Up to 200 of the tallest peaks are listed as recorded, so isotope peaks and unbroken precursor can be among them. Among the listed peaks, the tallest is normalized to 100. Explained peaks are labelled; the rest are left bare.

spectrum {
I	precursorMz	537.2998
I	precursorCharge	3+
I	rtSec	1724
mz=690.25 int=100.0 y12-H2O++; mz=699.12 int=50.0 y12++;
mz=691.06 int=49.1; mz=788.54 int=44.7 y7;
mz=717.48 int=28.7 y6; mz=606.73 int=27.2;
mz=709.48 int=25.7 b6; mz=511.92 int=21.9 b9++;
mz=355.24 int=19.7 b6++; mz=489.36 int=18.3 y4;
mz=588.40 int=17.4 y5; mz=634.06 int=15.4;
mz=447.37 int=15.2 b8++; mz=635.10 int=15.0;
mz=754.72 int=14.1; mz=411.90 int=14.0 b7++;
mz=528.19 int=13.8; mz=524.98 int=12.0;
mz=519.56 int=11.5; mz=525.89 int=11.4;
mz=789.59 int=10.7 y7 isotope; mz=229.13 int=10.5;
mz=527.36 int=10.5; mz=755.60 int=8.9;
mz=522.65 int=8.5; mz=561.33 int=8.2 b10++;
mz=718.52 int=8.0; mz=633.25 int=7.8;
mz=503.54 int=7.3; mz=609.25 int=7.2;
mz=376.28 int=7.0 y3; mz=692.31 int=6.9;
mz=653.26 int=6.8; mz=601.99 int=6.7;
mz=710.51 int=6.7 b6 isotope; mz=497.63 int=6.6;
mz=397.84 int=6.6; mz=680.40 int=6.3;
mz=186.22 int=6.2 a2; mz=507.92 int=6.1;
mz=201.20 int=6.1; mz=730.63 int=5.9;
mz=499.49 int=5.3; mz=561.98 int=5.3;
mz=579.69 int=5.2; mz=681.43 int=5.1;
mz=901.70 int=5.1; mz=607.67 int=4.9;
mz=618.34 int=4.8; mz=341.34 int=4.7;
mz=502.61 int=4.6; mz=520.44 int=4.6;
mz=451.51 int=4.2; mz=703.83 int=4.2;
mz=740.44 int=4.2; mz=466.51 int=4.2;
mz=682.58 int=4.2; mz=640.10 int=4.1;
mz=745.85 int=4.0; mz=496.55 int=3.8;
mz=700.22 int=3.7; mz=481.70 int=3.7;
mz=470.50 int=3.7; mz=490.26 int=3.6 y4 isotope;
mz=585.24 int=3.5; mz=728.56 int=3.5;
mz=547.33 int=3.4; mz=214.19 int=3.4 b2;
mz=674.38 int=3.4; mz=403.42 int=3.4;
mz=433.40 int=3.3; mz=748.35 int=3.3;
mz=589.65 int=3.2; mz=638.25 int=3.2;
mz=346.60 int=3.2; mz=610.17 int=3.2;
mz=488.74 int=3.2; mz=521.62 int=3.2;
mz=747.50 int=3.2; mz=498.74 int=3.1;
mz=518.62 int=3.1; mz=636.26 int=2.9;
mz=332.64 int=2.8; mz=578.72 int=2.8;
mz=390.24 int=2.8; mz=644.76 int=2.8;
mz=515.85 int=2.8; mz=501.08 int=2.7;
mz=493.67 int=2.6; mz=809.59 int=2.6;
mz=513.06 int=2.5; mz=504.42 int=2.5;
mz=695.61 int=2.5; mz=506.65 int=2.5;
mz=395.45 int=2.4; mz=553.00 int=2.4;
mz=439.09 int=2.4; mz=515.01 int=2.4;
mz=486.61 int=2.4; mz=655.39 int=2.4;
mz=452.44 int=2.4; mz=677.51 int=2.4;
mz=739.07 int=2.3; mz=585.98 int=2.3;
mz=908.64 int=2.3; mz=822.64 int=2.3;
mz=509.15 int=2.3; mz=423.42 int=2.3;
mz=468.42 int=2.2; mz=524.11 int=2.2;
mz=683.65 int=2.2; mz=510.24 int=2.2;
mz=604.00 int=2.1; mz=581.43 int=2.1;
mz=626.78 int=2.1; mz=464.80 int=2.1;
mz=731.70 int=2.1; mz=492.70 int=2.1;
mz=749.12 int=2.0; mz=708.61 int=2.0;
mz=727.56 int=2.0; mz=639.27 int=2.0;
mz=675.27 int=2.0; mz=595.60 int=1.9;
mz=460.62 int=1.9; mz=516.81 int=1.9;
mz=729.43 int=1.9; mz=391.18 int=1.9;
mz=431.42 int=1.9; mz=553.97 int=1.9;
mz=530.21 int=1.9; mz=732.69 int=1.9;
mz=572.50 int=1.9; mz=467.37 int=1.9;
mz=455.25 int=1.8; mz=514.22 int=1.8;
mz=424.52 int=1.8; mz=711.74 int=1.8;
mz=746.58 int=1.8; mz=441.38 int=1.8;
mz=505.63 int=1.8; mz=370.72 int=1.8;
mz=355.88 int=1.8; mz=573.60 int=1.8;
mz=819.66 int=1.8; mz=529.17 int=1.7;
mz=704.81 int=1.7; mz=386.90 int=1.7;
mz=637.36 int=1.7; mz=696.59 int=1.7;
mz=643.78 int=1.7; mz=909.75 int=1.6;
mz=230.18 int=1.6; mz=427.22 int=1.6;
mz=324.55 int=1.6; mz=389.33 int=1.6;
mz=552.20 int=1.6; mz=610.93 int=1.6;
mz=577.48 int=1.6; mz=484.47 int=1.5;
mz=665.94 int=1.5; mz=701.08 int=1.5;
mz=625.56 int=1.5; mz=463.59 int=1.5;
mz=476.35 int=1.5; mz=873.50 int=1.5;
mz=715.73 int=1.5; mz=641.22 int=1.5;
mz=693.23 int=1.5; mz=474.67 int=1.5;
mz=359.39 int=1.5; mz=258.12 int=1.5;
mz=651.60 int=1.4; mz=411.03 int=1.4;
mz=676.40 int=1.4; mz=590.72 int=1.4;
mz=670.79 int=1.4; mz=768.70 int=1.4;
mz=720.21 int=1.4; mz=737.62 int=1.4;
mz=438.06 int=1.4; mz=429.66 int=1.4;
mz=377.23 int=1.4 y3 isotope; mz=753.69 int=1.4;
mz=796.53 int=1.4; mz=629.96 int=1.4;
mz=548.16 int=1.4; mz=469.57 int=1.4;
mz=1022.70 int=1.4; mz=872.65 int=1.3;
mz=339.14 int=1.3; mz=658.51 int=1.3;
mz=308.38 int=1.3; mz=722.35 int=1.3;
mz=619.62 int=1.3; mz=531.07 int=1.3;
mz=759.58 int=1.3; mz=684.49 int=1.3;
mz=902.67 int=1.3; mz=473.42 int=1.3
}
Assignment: NVKVMHIAEVLNSR (firm, 99%)
Modifications: none; Elemental formula: C69H120N22O20S; Calculated monoisotopic mass: 1608.8770 Da; Precursor mass error: +0.4 ppm; Intensity explained: 38%; Bonds covered: 7 of 13; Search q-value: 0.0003; Protein's organism: Bacillus subtilis; Stretches of unproven order: N1-V2, K3-H6, N12-R14

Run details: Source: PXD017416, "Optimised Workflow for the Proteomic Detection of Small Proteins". The sample was sourced from Bacillus subtilis subsp. subtilis str. 168. Recorded for this sample: strain: 168 trp+; material: cells (intracellular proteins); extract: Arg-C digest; method: LTQ Orbitrap Elite, CID. These are CID spectra. Fragments were measured at unit resolution, so match them within 0.5 m/z.